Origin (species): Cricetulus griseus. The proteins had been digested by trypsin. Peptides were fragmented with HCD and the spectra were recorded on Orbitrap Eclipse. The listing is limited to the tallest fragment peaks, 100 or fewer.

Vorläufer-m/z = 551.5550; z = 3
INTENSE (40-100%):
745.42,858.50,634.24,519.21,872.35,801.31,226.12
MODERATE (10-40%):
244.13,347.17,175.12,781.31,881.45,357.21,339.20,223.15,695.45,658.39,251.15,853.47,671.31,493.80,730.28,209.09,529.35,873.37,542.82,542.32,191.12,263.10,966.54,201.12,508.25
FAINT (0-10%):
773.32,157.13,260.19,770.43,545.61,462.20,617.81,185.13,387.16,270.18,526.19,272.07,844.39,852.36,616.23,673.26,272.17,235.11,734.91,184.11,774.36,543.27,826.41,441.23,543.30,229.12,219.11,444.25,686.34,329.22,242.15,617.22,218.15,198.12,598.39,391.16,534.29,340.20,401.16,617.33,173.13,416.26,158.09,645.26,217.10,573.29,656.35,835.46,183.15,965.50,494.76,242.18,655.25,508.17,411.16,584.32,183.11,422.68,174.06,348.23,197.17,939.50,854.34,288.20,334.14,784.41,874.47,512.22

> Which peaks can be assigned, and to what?
175.12 is y1 +R | 347.17 is y3 +GD | 462.20 is y4 +D | 519.21 is y5 +G | 634.24 is y6 +D | 781.31 is y7 +F | 391.16 is y7^2 | 411.16 is b4 | 526.19 is b5 +D | 673.26 is b6 +F | 730.28 is b7 +G | 801.31 is b8 +A | 401.16 is b8^2 | 872.35 is b9 +A | 158.09 is y1-NH3 | 616.23 is y6-H2O | 617.22 is y6-NH3 | 508.17 is b5-H2O | 655.25 is b6-H2O | 854.34 is b9-H2O | 645.26 is a6 | 773.32 is a8 | 334.14 is internal AFD

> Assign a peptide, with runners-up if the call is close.
SGEHDFGAAFDGDGDR
Estimated probability: 99%